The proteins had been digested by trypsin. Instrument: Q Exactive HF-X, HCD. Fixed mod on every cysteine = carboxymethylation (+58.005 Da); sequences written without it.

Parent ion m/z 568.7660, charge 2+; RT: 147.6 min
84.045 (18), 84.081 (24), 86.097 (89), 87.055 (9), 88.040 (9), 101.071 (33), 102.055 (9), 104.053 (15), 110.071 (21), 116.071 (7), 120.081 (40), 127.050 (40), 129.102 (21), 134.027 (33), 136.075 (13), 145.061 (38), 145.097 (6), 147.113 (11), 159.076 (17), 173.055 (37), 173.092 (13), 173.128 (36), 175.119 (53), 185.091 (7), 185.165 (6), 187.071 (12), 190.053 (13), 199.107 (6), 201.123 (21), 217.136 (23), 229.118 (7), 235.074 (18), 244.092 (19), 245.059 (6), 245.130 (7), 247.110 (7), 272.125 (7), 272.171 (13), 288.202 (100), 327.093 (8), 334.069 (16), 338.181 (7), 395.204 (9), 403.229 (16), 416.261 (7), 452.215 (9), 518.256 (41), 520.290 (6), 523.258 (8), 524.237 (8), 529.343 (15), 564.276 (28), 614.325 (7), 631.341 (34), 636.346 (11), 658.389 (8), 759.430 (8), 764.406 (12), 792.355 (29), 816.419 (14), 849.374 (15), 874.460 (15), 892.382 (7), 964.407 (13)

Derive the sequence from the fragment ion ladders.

With m/z 568.7660 and charge 2+, the precursor has a neutral mass of 1135.517 Da.

Start at 19.018 (water plus a proton) and follow the y series from the C-terminus:
y1 175.119: +156.101 = R
y2 288.202: +113.083 = L/I
y3 416.261: +128.059 = Q
y4 529.343: +113.082 = L/I
y5 658.389: +129.046 = E
y6 759.430: +101.041 = T
y7 874.460: +115.030 = D
From: last y ion; to: whole peptide (MH+); difference: 262.06 = a gap consistent with C(+58.01) + T, or D + M(+15.99), or M + M

Reading, N- to C-terminus: [262.06 Da]DTELQLR (unresolved stretches are given as masses). Read L as L or I.

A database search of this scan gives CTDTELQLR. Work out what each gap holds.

C[Carboxymethyl]T weighs 262.062, for the gap of 262.06.
Its calculated mass is 1135.518 Da, and the precursor gives 1135.517.

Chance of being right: 99%
What each peak is:
84.045  imm(E-H2O)
86.097  imm(L/I)
88.040  imm(D)
101.071  imm(Q)
102.055  imm(E)
134.027  a1
175.119  y1
235.074  a2
245.059  b2-H2O
288.202  y2
416.261  y3
529.343  y4
658.389  y5
759.430  y6
874.460  y7
Probable second peptide in the scan: DAGMQLQGYR/2 at m/z 569.77, with b2 187.071, b3 244.092, y2 338.181, y3 395.204, y4 523.258, y5 636.346, y6 764.406